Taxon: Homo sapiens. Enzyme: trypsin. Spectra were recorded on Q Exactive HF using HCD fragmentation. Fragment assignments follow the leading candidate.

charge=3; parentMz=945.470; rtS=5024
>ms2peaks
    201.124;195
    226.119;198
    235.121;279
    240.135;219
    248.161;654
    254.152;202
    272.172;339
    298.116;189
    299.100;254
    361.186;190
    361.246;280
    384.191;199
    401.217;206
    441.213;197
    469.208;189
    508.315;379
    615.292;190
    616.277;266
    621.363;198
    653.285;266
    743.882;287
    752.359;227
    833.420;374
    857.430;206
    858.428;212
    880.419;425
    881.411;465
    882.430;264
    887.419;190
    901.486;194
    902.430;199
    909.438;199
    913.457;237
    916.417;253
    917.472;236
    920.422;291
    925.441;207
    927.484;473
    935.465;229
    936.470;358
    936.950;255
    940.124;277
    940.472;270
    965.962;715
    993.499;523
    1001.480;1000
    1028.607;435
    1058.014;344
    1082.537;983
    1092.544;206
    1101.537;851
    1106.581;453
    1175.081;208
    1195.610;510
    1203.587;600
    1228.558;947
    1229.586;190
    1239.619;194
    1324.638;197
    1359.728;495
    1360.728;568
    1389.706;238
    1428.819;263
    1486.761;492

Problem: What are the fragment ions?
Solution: 248.16 (y2 +TK) | 361.25 (y3 +I) | 508.32 (y4 +F) | 1082.54 (y10) | 1195.61 (y11 +I) | 1389.71 (y12 +H[Carbamidomethyl]) | 1486.76 (y13 +P) | 743.88 (y13²⁺) | 858.43 (y15²⁺ +DN) | 965.96 (y18²⁺ +GGT) | 1001.48 (y19²⁺ +A) | 1058.01 (y20²⁺ +I) | 1101.54 (y21²⁺ +S) | 1175.08 (y22²⁺ +F) | 1203.59 (y23²⁺ +G) | 833.42 (b9) | 1092.54 (y21-H2O²⁺) | 298.12 (b4-H2O) | 299.10 (b4-NH3) | 469.21 (b6-NH3) | 615.29 (b7-H2O) | 616.28 (b7-NH3) | 887.42 (b10-NH3) | 1228.56 (b25-H2O²⁺) | 201.12 (int(SI))

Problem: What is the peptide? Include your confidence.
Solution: GNSGLGFSIAGGTDNPH[Carbamidomethyl]IGDDSSIFITK, probability 0.90

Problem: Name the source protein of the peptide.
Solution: Disks large homolog 1 (DLG1, Q12959), residues 230 to 257.